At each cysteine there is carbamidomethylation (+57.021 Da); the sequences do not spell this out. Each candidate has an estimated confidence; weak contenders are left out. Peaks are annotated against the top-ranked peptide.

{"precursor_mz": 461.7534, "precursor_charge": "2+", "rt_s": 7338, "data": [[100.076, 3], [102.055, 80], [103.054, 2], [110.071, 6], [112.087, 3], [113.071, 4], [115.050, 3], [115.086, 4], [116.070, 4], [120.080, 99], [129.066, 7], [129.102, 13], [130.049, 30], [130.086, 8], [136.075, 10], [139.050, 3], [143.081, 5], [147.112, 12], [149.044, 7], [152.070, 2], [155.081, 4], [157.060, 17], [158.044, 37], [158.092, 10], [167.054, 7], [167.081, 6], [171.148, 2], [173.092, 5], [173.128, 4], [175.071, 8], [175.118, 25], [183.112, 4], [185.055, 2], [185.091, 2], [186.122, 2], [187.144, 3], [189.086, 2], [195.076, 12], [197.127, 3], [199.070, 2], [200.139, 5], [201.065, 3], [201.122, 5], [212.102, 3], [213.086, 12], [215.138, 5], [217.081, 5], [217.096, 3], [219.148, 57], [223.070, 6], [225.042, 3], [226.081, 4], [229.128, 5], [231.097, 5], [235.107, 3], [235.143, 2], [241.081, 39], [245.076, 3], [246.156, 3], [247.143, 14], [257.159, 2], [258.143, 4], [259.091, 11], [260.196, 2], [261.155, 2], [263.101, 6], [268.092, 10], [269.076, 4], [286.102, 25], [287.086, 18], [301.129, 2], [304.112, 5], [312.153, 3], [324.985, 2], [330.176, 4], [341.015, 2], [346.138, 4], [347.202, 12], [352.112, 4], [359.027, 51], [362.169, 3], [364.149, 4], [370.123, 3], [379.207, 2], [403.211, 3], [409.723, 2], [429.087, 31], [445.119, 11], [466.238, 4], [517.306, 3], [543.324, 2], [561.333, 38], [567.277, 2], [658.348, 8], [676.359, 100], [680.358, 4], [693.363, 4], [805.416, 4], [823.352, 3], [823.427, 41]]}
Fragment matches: 175.12 [y1+ +R], 246.16 [y2+ +A], 347.20 [y3+ +T], 561.33 [y5+ +TL], 676.36 [y6+ +D], 823.43 [y7+ +F], 247.14 [b2+ +VF], 362.17 [b3+ +D], 158.09 [y1-NH3+], 229.13 [y2-NH3+], 330.18 [y3-NH3+], 543.32 [y5-H2O+], 658.35 [y6-H2O+], 805.42 [y7-H2O+], 403.21 [y7-H2O++], 219.15 [a2+], 346.14 [int. FDT-H2O], 364.15 [int. FDT], 112.09 [imm R-NH3], 120.08 [imm F]
Interpretation: VFDTLTAR
Assignment confidence: 0.99
Precursor mass error: +0.3 ppm | Intensity explained: 40% | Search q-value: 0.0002 | Observed mass: 921.492 Da | Stretches of unproven order: T4-L5

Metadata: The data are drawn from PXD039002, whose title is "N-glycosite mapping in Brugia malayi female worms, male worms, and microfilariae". The biological source of the sample is Brugia malayi. Experimental condition: material: whole worms; time: adult male; treatment: PNGase F deglycosylation in 18O water; extract: total tryptic peptides (no enrichment). Protein digestion was performed with trypsin. Acquisition instrument: Q Exactive.